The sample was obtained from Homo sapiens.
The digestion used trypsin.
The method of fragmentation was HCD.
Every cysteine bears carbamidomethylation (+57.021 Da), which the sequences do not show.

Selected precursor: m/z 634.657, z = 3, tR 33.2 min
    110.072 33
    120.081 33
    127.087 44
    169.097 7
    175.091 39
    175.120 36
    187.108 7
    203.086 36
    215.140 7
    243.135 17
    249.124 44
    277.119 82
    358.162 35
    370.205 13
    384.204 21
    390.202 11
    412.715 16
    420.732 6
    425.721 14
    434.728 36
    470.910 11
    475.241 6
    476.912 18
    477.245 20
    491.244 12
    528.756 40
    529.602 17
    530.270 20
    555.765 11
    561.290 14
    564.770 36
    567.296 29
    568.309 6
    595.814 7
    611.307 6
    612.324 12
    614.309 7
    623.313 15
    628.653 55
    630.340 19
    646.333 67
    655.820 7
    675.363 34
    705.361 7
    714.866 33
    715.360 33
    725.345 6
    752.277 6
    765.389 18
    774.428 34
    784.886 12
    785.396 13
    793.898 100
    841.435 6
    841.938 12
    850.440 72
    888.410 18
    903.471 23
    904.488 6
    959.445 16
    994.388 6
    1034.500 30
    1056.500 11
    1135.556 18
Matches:
  AMLGTHTMEVTVYHRR [90%]
Modifications: none; Formula: C81H132N26O23S2; Matched intensity: 40%; Bonds covered: 7 of 15; Source protein: Melanocyte protein PMEL (PMEL, P40967); Observed mass: 1900.949 Da; Order taken from the database: A1-M2, M8-R15
Fragment annotation: 110.072 [immonium H]; 175.091 [a2+]; 175.120 [y1+]; 203.086 [b2+]; 529.602 [y13+++]; 567.296 [y14+++]; 595.814 [y9++]; 611.307 [b6+]; 628.653 [p-H2O+++]; 646.333 [y10++]; 714.866 [y11++]; 765.389 [y12++]; 784.886 [y13-H2O++]; 785.396 [y13-NH3++]; 793.898 [y13++]; 841.435 [y14-H2O++]; 841.938 [y14-NH3++]; 850.440 [y14++]